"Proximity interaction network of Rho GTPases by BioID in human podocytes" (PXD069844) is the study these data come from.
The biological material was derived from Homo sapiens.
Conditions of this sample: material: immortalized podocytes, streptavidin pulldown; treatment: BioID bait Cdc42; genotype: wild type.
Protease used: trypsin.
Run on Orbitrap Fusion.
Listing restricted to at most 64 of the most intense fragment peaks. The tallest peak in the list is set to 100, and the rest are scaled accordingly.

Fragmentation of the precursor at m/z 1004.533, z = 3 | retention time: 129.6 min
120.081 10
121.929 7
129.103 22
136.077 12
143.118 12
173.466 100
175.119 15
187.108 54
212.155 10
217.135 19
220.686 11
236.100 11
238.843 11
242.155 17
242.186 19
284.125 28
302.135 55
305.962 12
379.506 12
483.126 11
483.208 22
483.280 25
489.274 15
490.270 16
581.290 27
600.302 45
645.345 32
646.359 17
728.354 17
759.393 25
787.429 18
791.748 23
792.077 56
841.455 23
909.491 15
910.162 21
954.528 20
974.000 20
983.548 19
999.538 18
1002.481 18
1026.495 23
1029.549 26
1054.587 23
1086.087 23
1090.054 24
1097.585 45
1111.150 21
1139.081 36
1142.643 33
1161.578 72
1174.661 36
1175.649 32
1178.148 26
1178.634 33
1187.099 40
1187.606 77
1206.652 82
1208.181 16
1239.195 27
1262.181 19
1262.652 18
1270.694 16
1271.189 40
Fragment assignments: 175.119: y1 +R | 1161.578: y10 | 581.290: y10^2+ | 645.345: y11^2+ +K | 1029.549: y18^2+ | 1086.087: y19^2+ +L | 1142.643: y20^2+ +L | 1178.148: y21^2+ +A | 1206.652: y22^2+ +G | 1270.694: y23^2+ +Q | 909.491: y24^3+ +K(cm) | 600.302: b5 | 728.354: b7 +GA | 841.455: b8 +L | 954.528: b9 +L | 1262.652: b23^2+ | 1097.585: y10-64 | 1174.661: y22-64^2+ | 1262.181: y23-17^2+ | 1178.634: b11-18 | 143.118: a2 | 1271.189: y23^2+ 13C
Top candidate: GIDK(cm)QGALLLEQDGIIKPWM(ox)GGEISLR 35%